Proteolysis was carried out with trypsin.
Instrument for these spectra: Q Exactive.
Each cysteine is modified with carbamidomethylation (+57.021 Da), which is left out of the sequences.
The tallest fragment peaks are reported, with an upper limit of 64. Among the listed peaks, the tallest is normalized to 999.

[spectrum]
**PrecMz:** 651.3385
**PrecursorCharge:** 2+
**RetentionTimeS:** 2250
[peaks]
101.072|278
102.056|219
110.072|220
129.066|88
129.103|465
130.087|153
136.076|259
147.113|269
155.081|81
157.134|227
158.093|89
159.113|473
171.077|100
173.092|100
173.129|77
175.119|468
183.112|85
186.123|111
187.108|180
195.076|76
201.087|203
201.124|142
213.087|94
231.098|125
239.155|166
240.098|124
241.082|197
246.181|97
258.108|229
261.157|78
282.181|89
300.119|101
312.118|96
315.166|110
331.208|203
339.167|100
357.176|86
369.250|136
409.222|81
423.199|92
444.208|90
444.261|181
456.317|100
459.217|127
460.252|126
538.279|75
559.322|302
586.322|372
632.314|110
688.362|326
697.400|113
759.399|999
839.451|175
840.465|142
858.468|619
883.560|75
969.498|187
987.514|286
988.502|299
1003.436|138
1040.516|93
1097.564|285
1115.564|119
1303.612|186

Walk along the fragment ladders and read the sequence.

Neutral mass 1300.662 Da (precursor m/z 651.3385, 2+).

y series from the C-terminal end, starting value H2O + H+ (19.018):
y1 175.119: +156.101 = R
y ion 331.208: +156.089 = a gap, perhaps R, or G + V
y ion 460.252: +129.044 = E
y ion 559.322: +99.070 = V
y ion 688.362: +129.040 = E
y ion 759.399: +71.037 = A
y ion 858.468: +99.069 = V
y ion 987.514: +129.046 = E
y ion 1115.564: +128.050 = Q
Delta (MH+ - last y): 186.11 = a gap, perhaps S + V

b ladder from the N-terminus, baseline proton = 1.007:
b2 187.108: +186.101 = a gap, perhaps S + V
b3 315.166: +128.058 = Q
b4 444.208: +129.042 = E

Reading, N- to C-terminus: (186.101 Da)QEVAEVE(156.089 Da)R (unresolved stretches are given as masses).

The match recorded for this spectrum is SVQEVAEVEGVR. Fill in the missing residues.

186.101 Da is SV, whose residues add up to 186.100.
156.089 Da is GV, whose residues add up to 156.090.
Its calculated mass is 1300.662 Da, and the precursor gives 1300.662.

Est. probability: 99%
Fragment annotation: [(101.072, "Imm-Q"), (102.056, "Imm-E"), (158.093, "y1-NH3"), (159.113, "a2"), (173.092, "internal AE-CO"), (175.119, "y1"), (187.108, "b2"), (201.087, "internal AE"), (240.098, "internal QE-H2O"), (258.108, "internal QE"), (315.166, "b3"), (331.208, "y3"), (339.167, "internal VQE-H2O"), (357.176, "internal VQE"), (444.208, "b4"), (460.252, "y4"), (559.322, "y5"), (688.362, "y6"), (759.399, "y7"), (840.465, "y8-H2O"), (858.468, "y8"), (969.498, "y9-H2O"), (987.514, "y9"), (1097.564, "y10-H2O"), (1115.564, "y10")]